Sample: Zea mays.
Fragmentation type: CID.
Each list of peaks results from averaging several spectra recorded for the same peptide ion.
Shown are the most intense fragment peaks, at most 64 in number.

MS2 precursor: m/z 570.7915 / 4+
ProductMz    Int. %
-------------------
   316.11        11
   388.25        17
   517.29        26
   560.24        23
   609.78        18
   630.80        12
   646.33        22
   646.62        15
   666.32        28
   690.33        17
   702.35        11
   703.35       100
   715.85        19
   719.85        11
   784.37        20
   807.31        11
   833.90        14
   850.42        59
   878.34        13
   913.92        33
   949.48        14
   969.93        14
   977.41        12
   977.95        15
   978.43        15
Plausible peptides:
1. LVLQC(cam)VEGHHSAVFGEELQK - 0.99
Calculated mass: 2279.1369 Da
Bonds covered: 12 of 19
Interpreted peaks: 316.11 int GEE | 388.25 y3 | 517.29 y4 | 630.80 b11^2+ | 646.33 y5 | 666.32 b12^2+ | 703.35 y6 | 715.85 b13^2+ | 719.85 y13^2+ | 784.37 y14^2+ | 833.90 y15^2+ | 850.42 y7 | 913.92 y16^2+ | 949.48 y8 | 977.95 y17^2+ | 978.43 y17^2+ 13C